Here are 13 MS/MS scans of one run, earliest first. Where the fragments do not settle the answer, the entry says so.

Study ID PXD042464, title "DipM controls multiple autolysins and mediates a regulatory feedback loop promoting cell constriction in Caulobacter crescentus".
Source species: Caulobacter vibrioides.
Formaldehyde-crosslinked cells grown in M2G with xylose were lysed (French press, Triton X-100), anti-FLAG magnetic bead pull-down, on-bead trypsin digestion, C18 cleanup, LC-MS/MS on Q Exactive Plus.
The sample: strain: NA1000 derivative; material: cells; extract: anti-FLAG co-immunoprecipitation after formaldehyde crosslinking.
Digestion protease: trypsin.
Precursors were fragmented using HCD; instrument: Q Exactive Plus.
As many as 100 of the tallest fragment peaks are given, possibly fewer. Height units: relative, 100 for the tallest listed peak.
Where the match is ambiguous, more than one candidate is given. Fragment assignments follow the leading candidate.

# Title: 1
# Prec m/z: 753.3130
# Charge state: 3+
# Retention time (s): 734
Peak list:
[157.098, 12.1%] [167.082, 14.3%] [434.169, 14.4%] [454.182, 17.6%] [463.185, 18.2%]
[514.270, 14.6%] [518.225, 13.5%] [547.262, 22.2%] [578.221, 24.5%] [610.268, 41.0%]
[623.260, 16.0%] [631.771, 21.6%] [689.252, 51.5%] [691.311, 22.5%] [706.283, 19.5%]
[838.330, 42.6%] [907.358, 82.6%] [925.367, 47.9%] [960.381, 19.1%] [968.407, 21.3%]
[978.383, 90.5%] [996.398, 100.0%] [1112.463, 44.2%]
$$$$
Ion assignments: nothing assigned
Possible sequences: no peptide assigned

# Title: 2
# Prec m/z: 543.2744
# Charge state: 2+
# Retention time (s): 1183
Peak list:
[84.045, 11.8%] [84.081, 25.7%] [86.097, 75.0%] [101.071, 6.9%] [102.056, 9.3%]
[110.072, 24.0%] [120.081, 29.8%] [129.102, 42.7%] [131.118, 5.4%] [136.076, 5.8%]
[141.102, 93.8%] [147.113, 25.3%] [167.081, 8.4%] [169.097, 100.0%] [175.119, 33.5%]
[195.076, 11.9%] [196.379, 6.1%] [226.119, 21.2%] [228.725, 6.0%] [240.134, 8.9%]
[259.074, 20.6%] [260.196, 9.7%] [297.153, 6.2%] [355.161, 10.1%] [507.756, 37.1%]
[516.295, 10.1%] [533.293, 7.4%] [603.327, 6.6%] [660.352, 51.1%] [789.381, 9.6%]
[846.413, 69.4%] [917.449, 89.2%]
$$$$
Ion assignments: nothing assigned
Possible sequences: none found

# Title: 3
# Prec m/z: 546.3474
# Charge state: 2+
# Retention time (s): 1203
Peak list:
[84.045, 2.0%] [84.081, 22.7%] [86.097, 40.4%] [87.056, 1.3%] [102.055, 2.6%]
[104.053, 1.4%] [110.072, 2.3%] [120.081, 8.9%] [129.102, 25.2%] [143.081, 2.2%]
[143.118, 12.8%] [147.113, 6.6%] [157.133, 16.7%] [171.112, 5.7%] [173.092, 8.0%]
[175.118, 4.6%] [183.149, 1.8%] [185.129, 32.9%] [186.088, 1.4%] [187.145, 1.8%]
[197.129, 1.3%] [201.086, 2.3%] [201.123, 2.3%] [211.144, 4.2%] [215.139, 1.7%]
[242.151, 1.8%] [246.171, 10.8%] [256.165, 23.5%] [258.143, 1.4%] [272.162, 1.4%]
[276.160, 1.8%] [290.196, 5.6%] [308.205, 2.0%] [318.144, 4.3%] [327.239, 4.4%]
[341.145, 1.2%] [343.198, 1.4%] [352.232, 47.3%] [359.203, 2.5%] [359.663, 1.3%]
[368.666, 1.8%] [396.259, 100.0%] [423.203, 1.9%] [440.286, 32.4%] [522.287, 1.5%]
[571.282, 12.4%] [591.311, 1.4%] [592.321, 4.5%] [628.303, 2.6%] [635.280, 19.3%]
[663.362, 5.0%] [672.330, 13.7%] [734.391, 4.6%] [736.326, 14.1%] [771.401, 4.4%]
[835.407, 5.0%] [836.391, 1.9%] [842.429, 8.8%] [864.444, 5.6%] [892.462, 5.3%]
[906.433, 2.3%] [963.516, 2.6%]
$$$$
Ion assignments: nothing assigned
Possible sequences: no reliable match
Part of the spectrum fits: LAAVTPDM[Oxidation]TR, charge 2, m/z 545.78; its peaks: y1 = 175.118 | b2 = 185.129 | b3 = 256.165 | y3 = 423.203 | y5 = 635.280 | y6 = 736.326 | y8 = 906.433

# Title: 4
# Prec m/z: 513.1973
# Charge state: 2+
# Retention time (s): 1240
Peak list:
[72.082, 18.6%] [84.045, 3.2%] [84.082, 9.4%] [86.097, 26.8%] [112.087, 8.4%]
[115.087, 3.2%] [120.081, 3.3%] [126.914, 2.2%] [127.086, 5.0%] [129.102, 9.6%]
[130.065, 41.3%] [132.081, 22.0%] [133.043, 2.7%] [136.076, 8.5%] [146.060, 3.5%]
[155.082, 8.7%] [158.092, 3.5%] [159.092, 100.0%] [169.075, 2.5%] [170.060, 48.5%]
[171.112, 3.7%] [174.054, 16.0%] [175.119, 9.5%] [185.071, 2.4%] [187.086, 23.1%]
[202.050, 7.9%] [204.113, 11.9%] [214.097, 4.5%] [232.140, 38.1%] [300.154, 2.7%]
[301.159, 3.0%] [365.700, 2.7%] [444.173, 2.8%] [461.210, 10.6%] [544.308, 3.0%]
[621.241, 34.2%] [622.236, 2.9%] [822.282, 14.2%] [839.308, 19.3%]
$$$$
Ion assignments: nothing assigned
Possible sequences: unassigned

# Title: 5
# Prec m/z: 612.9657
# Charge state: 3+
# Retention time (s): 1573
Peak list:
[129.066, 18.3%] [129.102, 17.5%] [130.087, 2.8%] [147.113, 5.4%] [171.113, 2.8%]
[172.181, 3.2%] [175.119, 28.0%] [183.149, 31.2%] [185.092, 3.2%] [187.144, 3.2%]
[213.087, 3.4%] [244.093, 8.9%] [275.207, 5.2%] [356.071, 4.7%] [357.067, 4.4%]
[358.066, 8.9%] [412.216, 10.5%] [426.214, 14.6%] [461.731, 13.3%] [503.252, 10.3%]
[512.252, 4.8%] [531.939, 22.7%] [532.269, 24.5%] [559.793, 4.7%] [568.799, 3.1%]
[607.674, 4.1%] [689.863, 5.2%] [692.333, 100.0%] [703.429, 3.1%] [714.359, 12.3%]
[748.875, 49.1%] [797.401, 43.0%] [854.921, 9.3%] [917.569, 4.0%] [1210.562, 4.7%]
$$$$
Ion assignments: nothing assigned
Possible sequences: none found

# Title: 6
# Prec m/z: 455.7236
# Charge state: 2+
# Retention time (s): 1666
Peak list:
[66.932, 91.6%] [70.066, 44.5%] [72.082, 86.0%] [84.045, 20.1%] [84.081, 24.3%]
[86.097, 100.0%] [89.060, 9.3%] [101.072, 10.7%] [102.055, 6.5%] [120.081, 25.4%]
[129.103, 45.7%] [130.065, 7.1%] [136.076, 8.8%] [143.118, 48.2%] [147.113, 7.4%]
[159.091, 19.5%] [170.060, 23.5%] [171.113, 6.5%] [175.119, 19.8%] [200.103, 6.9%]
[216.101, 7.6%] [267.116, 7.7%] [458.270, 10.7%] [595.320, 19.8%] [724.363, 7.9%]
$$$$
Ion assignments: y1 = 175.119 | y5 = 595.320 | y6 = 724.363 | imm E-H2O = 84.045 | imm L/I = 86.097 | imm E = 102.055 | imm Y = 136.076 | imm W = 159.091
Possible sequences:
1. WEGYSIR (prob. 80%)

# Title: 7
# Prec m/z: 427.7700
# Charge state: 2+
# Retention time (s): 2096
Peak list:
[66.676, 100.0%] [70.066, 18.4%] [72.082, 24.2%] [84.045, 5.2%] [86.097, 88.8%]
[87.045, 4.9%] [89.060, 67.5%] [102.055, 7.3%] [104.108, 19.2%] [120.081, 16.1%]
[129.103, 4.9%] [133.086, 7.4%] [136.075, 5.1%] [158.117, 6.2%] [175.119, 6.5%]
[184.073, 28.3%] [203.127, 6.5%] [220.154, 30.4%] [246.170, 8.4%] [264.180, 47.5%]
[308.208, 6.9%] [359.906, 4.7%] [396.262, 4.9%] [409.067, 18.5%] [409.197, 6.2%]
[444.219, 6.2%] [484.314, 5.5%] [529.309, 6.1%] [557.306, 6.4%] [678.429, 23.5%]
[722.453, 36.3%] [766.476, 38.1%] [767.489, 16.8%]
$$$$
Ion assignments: nothing assigned
Possible sequences: unidentified

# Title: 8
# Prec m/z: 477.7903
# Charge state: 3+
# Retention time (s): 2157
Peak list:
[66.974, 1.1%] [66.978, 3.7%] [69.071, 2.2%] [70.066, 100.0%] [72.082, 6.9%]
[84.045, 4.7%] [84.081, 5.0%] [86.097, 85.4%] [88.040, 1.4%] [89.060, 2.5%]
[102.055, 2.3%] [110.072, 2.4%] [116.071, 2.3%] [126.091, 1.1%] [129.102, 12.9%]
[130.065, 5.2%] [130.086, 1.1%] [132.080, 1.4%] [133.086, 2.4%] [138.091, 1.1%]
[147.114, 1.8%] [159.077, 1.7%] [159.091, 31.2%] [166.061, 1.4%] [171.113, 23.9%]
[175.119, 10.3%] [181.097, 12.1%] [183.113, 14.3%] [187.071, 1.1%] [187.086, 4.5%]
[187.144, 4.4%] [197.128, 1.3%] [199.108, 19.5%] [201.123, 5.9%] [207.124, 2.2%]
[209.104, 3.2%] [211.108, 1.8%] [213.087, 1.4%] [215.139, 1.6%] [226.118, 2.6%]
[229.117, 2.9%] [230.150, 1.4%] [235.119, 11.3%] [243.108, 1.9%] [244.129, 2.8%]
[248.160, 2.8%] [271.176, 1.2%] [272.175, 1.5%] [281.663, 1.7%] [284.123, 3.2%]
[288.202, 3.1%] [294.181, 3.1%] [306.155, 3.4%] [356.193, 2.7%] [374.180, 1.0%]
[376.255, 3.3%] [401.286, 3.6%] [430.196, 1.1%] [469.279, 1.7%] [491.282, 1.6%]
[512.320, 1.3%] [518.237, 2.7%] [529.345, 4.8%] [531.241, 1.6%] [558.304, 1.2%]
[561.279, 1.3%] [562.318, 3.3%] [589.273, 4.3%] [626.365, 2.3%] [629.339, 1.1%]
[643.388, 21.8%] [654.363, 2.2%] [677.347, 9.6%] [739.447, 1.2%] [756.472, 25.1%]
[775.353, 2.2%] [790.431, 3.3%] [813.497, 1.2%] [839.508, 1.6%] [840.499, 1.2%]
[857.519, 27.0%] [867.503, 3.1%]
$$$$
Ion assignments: nothing assigned
Possible sequences: unidentified
Part of the spectrum fits: PTINQLIR, charge 2, m/z 477.79; its peaks: y1 = 175.119 | b2 = 199.108 | y2 = 288.202 | y3 = 401.286 | y4 = 529.345 | y5 = 643.388 | y6 = 756.472 | y7 = 857.519

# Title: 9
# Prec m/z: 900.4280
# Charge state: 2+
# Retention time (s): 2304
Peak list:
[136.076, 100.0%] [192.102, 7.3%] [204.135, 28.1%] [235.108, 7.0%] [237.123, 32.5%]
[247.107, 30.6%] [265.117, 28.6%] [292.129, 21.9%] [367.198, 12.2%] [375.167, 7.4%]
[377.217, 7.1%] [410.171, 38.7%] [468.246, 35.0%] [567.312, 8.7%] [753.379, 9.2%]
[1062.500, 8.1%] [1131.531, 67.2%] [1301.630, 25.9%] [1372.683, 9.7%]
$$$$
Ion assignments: nothing assigned
Possible sequences: no reliable match

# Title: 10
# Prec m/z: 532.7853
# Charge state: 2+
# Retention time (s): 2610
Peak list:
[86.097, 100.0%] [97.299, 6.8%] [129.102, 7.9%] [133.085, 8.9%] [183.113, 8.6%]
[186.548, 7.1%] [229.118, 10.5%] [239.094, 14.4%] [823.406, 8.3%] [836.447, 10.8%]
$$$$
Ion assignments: y8 = 836.447 | b2 = 229.118 | y1-H2O = 129.102 | imm L/I = 86.097
Possible sequences:
1. LDADGFLSVK (prob. 50%)

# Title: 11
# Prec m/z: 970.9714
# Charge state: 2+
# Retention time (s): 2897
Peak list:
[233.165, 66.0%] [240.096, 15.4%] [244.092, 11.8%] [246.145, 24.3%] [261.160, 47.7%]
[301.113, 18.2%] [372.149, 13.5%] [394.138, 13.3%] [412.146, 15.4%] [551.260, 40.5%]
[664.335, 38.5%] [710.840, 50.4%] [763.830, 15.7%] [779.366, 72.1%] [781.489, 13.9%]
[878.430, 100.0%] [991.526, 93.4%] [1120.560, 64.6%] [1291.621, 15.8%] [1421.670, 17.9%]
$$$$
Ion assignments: nothing assigned
Possible sequences: none found

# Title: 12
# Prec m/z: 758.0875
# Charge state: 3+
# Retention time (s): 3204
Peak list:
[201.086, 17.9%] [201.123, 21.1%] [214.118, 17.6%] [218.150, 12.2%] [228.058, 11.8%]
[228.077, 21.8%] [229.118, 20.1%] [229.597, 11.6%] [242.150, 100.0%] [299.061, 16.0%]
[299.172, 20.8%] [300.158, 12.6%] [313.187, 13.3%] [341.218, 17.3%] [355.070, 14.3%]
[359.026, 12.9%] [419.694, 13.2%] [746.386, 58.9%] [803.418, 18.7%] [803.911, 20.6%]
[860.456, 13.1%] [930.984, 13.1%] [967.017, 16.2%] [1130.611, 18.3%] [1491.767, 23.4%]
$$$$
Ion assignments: nothing assigned
Possible sequences: no peptide assigned

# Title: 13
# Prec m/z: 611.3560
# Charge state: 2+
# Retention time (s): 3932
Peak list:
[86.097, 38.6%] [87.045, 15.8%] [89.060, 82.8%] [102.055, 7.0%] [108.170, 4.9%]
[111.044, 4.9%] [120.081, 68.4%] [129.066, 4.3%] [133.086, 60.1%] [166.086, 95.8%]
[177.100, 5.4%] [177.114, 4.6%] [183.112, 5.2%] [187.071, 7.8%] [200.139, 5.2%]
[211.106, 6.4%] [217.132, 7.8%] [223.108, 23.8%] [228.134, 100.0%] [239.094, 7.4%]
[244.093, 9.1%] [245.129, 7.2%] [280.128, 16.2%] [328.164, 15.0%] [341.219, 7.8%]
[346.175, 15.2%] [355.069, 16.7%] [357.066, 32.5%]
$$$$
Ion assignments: nothing assigned
Possible sequences: unknown